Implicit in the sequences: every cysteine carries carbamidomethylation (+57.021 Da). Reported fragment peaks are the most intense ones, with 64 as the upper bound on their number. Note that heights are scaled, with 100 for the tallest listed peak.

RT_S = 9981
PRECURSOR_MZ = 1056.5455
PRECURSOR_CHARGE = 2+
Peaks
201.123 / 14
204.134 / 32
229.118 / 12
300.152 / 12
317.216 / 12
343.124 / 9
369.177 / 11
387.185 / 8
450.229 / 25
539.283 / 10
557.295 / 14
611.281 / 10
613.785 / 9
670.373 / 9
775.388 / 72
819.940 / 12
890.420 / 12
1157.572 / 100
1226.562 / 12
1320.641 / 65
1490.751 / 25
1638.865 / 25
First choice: DGSTIHDTQSALVLEDLIGK
How sure: 0.90
Modifications: none | Error: +0.9 ppm | Intensity explained: 24% | Taxon: Pseudomonas aeruginosa | Measured neutral mass: 2111.076 Da | Order not shown by the fragments: D1-I5, D7-L12, V13-L17, G19-K20
Interpreted peaks:
204.13,y(2)
317.22,y(3)
1638.87,y(15)
819.94,y(15)++
611.28,b(6)
1226.56,b(12)
613.79,b(12)++
343.12,b(4)-H2O

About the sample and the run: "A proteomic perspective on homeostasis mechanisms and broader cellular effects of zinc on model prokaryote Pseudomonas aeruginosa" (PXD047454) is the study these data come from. Species sampled: Pseudomonas aeruginosa PAO1. Experimental condition: material: cells; medium: M9 minimal medium; time: 16 h (mid-log phase). Proteins were digested with trypsin. The spectra were recorded on Q Exactive.